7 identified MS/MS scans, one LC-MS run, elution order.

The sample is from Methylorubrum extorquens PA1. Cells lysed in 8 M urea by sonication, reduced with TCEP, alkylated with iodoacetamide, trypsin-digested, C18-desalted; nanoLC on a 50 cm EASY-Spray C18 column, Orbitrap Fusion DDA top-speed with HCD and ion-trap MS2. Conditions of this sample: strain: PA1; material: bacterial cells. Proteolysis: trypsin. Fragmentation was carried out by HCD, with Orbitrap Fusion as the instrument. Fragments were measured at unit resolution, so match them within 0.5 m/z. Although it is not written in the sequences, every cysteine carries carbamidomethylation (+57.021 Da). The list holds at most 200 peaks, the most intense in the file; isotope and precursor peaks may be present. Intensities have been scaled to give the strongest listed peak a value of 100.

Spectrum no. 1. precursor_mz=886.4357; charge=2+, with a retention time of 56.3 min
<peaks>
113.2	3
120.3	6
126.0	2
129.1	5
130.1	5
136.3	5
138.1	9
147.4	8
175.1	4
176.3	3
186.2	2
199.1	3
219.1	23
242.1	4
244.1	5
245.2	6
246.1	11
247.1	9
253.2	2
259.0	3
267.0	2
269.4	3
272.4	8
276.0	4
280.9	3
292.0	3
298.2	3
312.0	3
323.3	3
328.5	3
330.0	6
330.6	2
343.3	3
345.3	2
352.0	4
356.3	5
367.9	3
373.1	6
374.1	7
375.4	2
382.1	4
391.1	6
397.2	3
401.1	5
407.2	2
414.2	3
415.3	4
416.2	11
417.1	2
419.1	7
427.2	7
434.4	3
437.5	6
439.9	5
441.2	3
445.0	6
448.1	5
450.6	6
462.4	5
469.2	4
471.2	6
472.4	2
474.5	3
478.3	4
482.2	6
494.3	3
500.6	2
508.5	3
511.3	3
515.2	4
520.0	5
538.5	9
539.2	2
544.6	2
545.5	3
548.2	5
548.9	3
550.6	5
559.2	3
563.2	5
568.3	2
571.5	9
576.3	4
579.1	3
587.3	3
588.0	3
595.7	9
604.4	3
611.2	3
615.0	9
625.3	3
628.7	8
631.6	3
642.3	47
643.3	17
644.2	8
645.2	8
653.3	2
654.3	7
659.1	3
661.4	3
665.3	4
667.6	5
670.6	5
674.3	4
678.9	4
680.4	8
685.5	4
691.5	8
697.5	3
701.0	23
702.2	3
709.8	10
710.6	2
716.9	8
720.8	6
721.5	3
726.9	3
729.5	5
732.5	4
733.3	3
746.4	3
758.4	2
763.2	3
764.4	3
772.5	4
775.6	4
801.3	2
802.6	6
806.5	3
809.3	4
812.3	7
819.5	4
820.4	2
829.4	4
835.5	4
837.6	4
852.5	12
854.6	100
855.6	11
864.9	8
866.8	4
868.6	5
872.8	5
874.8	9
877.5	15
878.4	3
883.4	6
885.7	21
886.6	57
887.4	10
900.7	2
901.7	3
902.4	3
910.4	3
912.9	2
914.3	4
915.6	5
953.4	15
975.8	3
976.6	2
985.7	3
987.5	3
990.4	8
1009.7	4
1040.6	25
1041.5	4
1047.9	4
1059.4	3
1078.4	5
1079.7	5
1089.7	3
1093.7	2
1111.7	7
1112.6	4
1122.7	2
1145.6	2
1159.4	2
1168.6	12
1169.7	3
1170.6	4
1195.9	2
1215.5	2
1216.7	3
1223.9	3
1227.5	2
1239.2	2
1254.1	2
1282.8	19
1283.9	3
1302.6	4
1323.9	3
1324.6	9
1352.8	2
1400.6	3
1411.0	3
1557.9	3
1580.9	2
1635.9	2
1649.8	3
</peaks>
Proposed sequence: FVGDANGASVPDPEAVAR (near certain, 99%)
Ion assignments: 175.1 (y(1)), 219.1 (a(2)), 246.1 (y(2)), 247.1 (b(2)), 345.3 (y(3)), 416.2 (y(4)), 417.1 (y(4) isotope), 587.3 (b(6)-NH3), 625.3 (y(6)-NH3), 642.3 (y(6)), 801.3 (b(9)-H2O), 854.6 (y(8)), 855.6 (y(8) isotope), 877.5 (precursor-H2O++), 953.4 (y(9)), 1040.6 (y(10)), 1041.5 (y(10) isotope), 1168.6 (y(12)), 1169.7 (y(12) isotope), 1227.5 (b(13)), 1282.8 (y(13)), 1283.9 (y(13) isotope)

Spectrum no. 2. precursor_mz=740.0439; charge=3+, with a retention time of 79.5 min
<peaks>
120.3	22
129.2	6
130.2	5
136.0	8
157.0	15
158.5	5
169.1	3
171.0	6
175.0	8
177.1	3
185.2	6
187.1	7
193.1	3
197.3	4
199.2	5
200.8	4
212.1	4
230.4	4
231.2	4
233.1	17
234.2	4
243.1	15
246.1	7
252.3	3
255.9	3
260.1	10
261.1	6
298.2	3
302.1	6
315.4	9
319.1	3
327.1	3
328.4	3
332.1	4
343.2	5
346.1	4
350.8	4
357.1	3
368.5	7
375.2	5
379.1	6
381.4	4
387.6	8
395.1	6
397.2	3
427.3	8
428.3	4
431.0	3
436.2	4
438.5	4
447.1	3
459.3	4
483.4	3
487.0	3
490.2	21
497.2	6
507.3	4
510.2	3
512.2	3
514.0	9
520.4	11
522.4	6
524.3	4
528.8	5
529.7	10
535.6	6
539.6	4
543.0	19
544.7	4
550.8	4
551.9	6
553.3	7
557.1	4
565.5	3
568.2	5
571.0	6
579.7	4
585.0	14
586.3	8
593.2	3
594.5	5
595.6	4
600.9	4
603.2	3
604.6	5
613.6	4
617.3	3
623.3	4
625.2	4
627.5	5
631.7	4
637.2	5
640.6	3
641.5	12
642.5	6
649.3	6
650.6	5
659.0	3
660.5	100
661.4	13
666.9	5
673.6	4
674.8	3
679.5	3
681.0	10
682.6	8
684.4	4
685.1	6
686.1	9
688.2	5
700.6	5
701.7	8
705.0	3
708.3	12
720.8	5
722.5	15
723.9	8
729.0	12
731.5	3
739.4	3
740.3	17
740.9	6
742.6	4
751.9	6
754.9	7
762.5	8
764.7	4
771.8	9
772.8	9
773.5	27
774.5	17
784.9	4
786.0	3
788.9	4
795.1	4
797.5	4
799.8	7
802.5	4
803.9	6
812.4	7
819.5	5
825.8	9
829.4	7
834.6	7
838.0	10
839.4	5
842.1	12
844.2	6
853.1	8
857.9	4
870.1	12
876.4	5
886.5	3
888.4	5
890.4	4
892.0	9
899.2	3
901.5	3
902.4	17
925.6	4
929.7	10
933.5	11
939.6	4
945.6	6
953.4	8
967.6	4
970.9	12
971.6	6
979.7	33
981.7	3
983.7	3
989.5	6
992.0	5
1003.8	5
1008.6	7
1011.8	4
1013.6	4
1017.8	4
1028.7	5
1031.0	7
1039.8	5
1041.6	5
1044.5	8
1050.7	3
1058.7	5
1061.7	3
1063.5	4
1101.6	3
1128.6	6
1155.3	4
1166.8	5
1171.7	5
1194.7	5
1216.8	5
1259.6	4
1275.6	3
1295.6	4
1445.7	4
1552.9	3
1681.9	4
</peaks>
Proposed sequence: LFTGWRDPELTELGIDEAR (near certain, 99%)
Ion assignments: 120.3 (immonium F), 157.0 (y(1)-H2O), 175.0 (y(1)), 233.1 (a(2)), 243.1 (b(2)-H2O), 375.2 (y(3)), 490.2 (y(4)), 543.0 (b(9)-H2O++), 660.5 (y(6)), 661.4 (y(6) isotope), 773.5 (y(7)), 774.5 (y(7) isotope), 876.4 (b(7)), 902.4 (y(8)), 970.9 (y(17)-H2O++ or y(17)-NH3++), 979.7 (y(17)++), 1445.7 (b(12))

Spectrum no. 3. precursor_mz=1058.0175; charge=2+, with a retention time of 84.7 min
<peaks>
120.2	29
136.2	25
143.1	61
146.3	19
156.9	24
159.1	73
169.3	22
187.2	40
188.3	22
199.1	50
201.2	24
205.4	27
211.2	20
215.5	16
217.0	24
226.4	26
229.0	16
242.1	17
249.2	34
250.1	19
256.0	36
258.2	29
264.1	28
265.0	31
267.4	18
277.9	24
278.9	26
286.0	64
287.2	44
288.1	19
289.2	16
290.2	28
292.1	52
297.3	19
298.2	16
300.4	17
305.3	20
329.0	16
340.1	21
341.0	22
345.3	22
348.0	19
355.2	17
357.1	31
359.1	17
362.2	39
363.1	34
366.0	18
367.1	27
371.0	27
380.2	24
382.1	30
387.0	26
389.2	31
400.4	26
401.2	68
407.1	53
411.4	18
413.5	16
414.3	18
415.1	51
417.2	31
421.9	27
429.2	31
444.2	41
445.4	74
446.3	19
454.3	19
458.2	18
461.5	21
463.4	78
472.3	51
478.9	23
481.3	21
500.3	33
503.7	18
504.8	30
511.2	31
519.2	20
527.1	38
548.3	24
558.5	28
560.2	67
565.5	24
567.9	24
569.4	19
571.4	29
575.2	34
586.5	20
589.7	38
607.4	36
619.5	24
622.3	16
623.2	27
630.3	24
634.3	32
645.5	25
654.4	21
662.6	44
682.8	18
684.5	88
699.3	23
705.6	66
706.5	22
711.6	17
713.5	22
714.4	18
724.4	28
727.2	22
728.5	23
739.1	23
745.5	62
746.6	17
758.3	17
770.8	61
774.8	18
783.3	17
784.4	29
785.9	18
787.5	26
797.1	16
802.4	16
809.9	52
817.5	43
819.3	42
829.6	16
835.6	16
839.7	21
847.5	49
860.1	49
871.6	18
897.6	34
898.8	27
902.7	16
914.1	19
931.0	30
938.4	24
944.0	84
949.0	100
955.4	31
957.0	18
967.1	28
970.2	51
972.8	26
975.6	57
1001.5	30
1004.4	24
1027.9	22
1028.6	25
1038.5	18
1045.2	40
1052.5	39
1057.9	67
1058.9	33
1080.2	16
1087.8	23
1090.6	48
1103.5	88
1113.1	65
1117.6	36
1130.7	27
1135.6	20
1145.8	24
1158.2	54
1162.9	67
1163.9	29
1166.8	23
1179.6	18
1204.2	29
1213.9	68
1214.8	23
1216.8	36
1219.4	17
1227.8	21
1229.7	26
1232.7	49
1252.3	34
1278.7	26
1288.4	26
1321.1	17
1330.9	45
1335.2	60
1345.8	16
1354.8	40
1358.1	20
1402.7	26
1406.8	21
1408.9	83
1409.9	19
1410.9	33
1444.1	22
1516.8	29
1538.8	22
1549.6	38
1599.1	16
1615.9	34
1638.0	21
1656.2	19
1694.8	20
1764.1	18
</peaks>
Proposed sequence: WVDVVGGGEITAEGDGLDLGR (very likely, 90%)
Ion assignments: 258.2 (a(2)), 286.0 (b(2)), 345.3 (y(3)), 401.2 (b(3)), 500.3 (b(4)), 571.4 (a(5)), 630.3 (y(6)), 713.5 (b(7)), 745.5 (y(7)), 746.6 (y(7) isotope), 802.4 (y(8)), 1103.5 (y(11)), 1216.8 (y(12)), 1345.8 (y(13)), 1402.7 (y(14)), 1516.8 (y(16)), 1615.9 (y(17))

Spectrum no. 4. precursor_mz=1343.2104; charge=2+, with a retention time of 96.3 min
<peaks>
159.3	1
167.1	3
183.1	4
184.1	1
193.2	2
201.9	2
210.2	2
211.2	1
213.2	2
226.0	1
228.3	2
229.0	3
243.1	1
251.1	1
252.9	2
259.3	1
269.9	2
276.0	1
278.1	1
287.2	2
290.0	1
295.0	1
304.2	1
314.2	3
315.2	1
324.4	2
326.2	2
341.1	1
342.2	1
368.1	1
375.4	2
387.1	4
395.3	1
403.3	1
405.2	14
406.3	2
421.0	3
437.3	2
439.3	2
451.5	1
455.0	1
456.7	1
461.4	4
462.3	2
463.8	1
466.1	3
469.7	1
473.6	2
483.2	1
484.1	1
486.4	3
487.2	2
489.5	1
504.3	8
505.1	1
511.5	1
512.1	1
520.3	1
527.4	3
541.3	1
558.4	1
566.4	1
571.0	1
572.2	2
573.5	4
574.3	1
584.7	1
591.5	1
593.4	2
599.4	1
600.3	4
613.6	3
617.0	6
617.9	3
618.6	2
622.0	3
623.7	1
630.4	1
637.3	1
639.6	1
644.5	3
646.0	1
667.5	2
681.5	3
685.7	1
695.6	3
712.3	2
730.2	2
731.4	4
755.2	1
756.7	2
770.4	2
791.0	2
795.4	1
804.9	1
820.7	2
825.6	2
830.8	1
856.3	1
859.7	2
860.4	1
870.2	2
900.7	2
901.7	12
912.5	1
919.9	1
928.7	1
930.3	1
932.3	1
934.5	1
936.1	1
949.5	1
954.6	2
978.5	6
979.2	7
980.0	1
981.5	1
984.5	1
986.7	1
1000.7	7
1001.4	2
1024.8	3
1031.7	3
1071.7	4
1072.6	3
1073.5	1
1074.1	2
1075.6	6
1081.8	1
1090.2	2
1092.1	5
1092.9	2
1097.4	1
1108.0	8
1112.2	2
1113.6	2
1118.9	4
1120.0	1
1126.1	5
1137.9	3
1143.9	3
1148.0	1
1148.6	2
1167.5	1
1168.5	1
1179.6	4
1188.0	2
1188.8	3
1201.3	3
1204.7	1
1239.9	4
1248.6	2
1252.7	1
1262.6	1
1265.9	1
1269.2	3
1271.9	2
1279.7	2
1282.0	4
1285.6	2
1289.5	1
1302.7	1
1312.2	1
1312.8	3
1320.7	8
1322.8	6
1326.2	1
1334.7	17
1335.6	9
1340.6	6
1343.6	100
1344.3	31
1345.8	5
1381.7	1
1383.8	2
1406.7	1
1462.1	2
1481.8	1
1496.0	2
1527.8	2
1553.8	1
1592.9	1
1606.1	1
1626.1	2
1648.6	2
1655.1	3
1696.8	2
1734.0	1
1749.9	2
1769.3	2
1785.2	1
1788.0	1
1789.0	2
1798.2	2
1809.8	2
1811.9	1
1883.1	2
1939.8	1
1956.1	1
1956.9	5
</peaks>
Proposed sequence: EFQVLLPANELEDRLNTELSNIK (very likely, 90%)
Ion assignments: 243.1 (y(2)-NH3), 387.1 (b(3)-H2O), 405.2 (b(3)), 406.3 (b(3) isotope), 461.4 (y(4)), 486.4 (b(4)-H2O), 504.3 (b(4)), 505.1 (b(4) isotope), 599.4 (b(5)-H2O), 600.3 (b(5)-NH3), 712.3 (b(6)-H2O), 978.5 (y(17)++), 984.5 (a(9)), 1031.7 (y(9)), 1113.6 (a(10)), 1302.7 (y(11)), 1383.8 (b(12)), 1481.8 (b(13)-NH3), 1749.9 (b(15)-H2O), 1788.0 (y(15)), 1956.1 (y(17))

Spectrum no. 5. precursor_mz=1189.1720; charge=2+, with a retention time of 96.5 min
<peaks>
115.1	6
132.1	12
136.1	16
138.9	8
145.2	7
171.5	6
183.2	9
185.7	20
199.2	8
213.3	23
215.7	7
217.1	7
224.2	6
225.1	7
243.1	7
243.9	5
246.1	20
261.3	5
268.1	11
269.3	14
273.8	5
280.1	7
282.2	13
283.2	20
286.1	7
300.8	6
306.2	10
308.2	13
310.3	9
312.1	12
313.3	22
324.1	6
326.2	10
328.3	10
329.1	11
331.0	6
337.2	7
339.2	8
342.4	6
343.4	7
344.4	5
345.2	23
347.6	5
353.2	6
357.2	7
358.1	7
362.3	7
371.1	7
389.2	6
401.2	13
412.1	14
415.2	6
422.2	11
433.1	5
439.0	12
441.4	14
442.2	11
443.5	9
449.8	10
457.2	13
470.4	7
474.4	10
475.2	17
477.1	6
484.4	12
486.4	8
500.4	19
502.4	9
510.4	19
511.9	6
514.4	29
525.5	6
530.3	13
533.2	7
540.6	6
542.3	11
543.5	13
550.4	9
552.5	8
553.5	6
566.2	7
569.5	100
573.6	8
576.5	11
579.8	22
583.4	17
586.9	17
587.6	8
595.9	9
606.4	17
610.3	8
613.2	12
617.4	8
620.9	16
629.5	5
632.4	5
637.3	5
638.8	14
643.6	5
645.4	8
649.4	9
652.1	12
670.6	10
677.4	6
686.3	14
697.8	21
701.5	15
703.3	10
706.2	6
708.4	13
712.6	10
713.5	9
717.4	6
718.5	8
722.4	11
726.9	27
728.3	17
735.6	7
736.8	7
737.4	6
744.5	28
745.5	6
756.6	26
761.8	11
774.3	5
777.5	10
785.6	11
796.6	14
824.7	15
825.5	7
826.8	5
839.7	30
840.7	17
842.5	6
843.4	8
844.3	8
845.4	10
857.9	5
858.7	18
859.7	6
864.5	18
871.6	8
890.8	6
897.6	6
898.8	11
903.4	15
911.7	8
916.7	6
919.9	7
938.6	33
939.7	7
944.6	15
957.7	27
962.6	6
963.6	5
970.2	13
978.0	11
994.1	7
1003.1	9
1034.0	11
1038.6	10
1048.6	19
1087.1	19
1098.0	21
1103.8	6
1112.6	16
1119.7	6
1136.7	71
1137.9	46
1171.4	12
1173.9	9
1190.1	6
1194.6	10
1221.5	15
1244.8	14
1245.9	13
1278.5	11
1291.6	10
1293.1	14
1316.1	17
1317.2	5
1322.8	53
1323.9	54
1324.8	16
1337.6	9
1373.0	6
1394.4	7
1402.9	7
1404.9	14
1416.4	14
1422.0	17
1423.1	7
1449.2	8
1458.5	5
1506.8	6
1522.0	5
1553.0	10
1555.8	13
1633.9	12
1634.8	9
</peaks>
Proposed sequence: ELTIASELVVGEPAATVQPILAR (very likely, 90%)
Ion assignments: 225.1 (b(2)-H2O), 243.1 (b(2)), 246.1 (y(2)), 326.2 (b(3)-H2O), 342.4 (y(3)-NH3), 457.2 (b(4)), 500.4 (a(5)), 510.4 (b(5)-H2O), 552.5 (y(5)-NH3), 569.5 (y(5)), 744.5 (b(7)), 745.5 (b(7) isotope), 796.6 (y(7)), 839.7 (b(8)-H2O), 840.7 (b(8)-H2O isotope), 897.6 (y(8)), 938.6 (b(9)-H2O), 939.7 (b(9)-H2O isotope), 1112.6 (b(11)), 1119.7 (y(11)-NH3), 1136.7 (y(11)), 1322.8 (y(13)), 1323.9 (y(13) isotope), 1422.0 (y(14)), 1423.1 (y(14) isotope), 1633.9 (y(16)), 1634.8 (y(16) isotope)

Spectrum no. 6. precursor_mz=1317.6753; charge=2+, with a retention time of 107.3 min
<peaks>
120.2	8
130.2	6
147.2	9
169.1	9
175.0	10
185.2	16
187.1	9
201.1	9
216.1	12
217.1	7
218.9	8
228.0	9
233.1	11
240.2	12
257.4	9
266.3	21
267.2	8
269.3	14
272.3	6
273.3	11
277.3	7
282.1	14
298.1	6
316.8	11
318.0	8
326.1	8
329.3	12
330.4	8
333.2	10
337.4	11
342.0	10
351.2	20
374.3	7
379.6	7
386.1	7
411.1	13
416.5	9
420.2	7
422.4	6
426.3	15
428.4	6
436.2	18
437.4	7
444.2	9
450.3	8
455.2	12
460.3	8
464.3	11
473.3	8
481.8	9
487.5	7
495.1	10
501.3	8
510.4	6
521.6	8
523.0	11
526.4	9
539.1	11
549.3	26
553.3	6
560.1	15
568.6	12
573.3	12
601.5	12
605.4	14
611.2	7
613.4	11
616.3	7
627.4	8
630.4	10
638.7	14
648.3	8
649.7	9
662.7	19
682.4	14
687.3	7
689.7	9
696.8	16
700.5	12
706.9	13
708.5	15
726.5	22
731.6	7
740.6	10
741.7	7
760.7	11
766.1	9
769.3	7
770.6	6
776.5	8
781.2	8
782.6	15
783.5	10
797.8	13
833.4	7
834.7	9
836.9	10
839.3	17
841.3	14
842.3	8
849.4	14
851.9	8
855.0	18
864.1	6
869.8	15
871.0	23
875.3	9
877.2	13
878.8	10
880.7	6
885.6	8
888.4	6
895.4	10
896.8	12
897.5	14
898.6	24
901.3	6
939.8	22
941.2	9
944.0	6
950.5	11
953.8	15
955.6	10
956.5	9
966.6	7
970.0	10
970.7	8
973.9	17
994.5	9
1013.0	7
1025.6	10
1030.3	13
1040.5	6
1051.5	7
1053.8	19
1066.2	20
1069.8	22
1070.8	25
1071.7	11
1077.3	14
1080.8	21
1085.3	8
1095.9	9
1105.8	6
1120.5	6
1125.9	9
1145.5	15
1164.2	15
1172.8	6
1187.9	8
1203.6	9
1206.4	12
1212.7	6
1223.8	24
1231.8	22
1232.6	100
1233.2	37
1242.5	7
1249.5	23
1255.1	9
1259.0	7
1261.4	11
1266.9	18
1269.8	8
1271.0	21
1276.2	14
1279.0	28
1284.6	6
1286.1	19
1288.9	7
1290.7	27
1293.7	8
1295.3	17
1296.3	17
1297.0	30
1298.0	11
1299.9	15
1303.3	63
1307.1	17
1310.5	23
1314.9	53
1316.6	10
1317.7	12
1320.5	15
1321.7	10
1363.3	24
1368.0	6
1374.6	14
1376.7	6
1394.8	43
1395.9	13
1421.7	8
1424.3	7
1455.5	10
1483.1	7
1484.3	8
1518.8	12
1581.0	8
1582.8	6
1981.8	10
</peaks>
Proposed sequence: GLPPALFTVGTADPLLDDTLYMSAR (near certain, 99%)
Ion assignments: 120.2 (immonium F), 175.0 (y(1)), 240.2 (a(3)), 333.2 (y(3)), 436.2 (b(5)), 464.3 (y(4)), 549.3 (b(6)), 627.4 (y(5)), 740.6 (y(6)), 769.3 (a(8)), 970.0 (y(18)++), 1212.7 (a(13)), 1232.6 (y(23)++), 1376.7 (y(12)-H2O), 1394.8 (y(12)), 1395.9 (y(12) isotope)

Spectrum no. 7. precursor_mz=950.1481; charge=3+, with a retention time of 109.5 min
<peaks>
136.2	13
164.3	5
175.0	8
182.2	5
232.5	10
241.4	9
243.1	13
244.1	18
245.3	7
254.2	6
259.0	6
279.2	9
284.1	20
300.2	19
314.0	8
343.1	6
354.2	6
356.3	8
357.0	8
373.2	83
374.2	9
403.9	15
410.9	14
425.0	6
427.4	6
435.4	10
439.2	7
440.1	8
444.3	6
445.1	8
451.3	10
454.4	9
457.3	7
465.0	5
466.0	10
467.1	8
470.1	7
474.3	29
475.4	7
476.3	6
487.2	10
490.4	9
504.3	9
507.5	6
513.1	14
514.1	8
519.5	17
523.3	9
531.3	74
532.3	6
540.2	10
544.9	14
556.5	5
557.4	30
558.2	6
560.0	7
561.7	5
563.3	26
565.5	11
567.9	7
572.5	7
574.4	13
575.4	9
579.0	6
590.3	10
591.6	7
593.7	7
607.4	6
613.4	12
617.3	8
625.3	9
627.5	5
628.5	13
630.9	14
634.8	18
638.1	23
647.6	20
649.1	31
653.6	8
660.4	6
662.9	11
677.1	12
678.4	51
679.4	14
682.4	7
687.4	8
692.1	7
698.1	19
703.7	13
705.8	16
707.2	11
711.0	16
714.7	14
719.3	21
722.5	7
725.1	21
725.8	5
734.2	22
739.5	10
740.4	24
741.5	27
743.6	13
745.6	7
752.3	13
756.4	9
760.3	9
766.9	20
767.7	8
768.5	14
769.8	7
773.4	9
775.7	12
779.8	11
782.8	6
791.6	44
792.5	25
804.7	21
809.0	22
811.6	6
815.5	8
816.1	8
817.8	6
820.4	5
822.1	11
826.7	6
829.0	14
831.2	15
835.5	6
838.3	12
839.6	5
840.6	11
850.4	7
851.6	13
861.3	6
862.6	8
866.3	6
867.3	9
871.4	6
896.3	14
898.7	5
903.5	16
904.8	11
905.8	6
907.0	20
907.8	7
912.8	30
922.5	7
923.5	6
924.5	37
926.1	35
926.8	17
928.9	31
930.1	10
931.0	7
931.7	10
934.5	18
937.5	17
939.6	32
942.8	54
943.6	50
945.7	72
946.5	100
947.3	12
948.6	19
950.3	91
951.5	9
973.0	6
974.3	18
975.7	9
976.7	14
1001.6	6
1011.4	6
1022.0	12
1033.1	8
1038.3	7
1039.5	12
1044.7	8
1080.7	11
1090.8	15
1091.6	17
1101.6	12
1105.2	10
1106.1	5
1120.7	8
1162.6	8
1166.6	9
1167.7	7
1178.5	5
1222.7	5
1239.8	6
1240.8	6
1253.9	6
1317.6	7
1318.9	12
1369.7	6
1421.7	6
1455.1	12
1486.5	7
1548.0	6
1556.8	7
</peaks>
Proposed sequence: LDQEAPIATVEELADYDAIIFGTPTR (very likely, 90%)
Ion assignments: 136.2 (immonium Y), 373.2 (y(3)), 374.2 (y(3) isotope), 457.3 (y(4)-NH3), 474.3 (y(4)), 475.4 (y(4) isotope), 531.3 (y(5)), 532.3 (y(5) isotope), 557.4 (b(5)), 558.2 (b(5) isotope), 649.1 (b(12)++), 660.4 (y(6)-H2O), 678.4 (y(6)), 679.4 (y(6) isotope), 791.6 (y(7)), 792.5 (y(7) isotope), 904.8 (y(8)), 905.8 (y(8) isotope), 922.5 (b(9)-NH3), 928.9 (b(17)-H2O++), 937.5 (b(17)++), 939.6 (b(9)), 946.5 (y(17)-H2O++), 975.7 (y(9)), 1090.8 (y(10)), 1253.9 (y(11))